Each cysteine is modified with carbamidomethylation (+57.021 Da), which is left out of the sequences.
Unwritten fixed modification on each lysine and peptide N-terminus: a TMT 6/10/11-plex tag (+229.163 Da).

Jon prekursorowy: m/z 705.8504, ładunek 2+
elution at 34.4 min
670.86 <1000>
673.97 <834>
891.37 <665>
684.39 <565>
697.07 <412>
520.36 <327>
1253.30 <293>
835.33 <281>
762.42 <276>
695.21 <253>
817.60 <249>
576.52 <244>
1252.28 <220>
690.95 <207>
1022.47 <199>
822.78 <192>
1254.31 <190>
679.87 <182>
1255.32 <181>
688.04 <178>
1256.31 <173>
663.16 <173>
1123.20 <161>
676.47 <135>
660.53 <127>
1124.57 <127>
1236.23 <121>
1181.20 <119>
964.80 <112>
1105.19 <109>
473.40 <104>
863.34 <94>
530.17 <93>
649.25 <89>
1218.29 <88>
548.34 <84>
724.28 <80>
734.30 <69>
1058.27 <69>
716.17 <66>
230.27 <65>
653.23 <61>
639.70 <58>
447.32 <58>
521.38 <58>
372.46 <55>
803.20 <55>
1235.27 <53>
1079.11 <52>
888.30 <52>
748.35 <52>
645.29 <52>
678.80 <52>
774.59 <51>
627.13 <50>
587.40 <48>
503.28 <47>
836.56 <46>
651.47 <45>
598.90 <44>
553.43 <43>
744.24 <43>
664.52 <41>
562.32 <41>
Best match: GCESVEMTLR
Match probability: 0.99
Lower-ranked matches: none close
PTMs: only the fixed ones
Formula: C54[13C]4H100N15[15N]O20S2
Theoretical neutral mass: 1409.6846 Da
Explained intensity: 29%
Cleavages seen: 7 of 9
Species: Homo sapiens
Order not shown by the fragments: T8-R10
Peaks accounted for:
520.36 y4
649.25 y5 +E
748.35 y6 +V
835.33 y7 +S
1124.57 y9 +CE
447.32 b2 +GC
663.16 b4 +ES
762.42 b5 +V
891.37 b6 +E
1022.47 b7 +M
503.28 y4-NH3
645.29 b4-H2O
744.24 b5-H2O
548.34 a3
734.30 a5
697.07 precursor-H2O++
521.38 y4 isotope

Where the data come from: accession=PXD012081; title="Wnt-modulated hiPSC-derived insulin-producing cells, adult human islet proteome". The biological material was derived from Homo sapiens. Recorded for this sample: run type: fraction series; material: hiPSC-derived pancreatic endocrine cells and adult pancreatic islets (mixed in TMT pool); extract: basic pH reversed-phase peptide fraction. The protein sample was treated with trypsin for digestion. Instrument and fragmentation method: Orbitrap Fusion, CID. Expect fragment mass errors of up to 0.5 m/z.